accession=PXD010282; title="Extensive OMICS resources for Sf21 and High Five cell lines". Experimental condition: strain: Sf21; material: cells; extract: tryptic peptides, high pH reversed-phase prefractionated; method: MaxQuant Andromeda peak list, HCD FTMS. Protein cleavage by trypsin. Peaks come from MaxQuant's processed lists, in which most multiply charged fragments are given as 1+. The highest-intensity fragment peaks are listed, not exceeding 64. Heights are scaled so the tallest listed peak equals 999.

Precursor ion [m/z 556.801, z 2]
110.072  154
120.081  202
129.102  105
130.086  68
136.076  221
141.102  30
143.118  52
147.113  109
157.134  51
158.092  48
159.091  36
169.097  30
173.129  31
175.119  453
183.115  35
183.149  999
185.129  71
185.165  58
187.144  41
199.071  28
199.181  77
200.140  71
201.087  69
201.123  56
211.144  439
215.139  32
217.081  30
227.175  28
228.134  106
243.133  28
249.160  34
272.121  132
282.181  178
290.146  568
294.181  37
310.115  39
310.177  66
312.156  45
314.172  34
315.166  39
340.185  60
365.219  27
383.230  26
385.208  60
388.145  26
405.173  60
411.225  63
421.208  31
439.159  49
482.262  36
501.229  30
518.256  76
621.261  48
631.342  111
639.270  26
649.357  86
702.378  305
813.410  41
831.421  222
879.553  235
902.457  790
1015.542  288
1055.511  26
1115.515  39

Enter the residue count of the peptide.
10 residues.

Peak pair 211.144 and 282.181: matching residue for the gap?
The peaks are 71.037 apart, matching alanine (A) with residue mass 71.037.

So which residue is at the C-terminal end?
R, arginine.

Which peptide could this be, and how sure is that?
1. PLAEALLDDR (prob. 0.99)

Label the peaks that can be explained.
175.119 y1 +R, 290.146 y2 +D, 405.173 y3 +D, 518.256 y4 +L, 631.342 y5 +L, 702.378 y6 +A, 831.421 y7 +E, 902.457 y8 +A, 1015.542 y9 +L, 211.144 b2 +PL, 282.181 b3 +A, 411.225 b4 +E, 482.262 b5 +A, 158.092 y1-NH3, 388.145 y3-NH3, 501.229 y4-NH3, 813.410 y7-H2O, 183.149 a2, 383.230 a4, 157.134 internal-LA-CO, 185.129 internal-LA, 199.181 internal-LL-CO, 201.087 internal-AE, 227.175 internal-LL, 314.172 internal-LAE, 385.208 internal-LAEA

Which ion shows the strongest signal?
m/z 183.149 is assigned as a2, that is, the first 2 residues (PL), charge 1+, minus CO.

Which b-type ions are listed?
b2, b3, b4 and b5.